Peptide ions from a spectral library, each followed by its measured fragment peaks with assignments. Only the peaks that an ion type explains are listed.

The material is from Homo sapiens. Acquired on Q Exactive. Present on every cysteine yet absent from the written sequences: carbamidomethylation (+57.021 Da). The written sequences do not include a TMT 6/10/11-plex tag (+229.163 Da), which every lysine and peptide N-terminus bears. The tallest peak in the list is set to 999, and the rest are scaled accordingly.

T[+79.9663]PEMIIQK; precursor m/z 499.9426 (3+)
376.276 → 999 [y1]
504.335 → 786 [y2]
230.170 → 657 [whole tag]
411.184 → 546 [b1]
617.419 → 339 [y3]
487.308 → 328 [y2-NH3]
637.280 → 307 [b3]
768.321 → 287 [b4]
104.053 → 228 [imm(M)]
486.326 → 113 [y2-H2O]
199.180 → 104 [int. II-CO]
670.345 → 103 [b4-H3PO4]
881.407 → 88 [b5]
539.303 → 79 [b3-H3PO4]
101.071 → 66 [imm(Q)]
242.150 → 65 [int. IQ]
217.137 → 59 [int. MI-CO]
853.410 → 56 [a5]
740.325 → 55 [a4]
102.055 → 52 [imm(E)]
783.426 → 43 [b5-H3PO4]
227.175 → 19 [int. II]
508.240 → 18 [b2]
730.500 → 18 [y4]
609.285 → 17 [a3]
227.103 → 14 [int. PE]
245.132 → 12 [int. MI]
359.249 → 11 [y1-NH3]
ID confidence: 0.99

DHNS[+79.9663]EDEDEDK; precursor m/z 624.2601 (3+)
376.276 → 999 [y1]
230.170 → 816 [whole tag]
491.303 → 527 [y2]
482.256 → 507 [b2]
345.197 → 427 [b1]
620.345 → 322 [y3]
735.373 → 242 [y4]
602.335 → 218 [y3-H2O]
596.298 → 209 [b3]
454.262 → 192 [a2]
333.164 → 185 [b4-H3PO4++]
110.072 → 159 [imm(H)]
102.055 → 147 [imm(E)]
298.653 → 124 [b3++]
245.077 → 118 [int. ED]
846.404 → 113 [y5-H2O]
455.199 → 111 [b6-H3PO4++]
864.414 → 92 [y5]
227.066 → 89 [int. ED-H2O]
217.082 → 86 [int. ED-CO]
241.632 → 47 [b2++]
397.687 → 44 [b5-H3PO4++]
464.244 → 40 [b2-H2O]
665.323 → 29 [b4-H3PO4]
359.251 → 26 [y1-NH3]
ID confidence: 0.99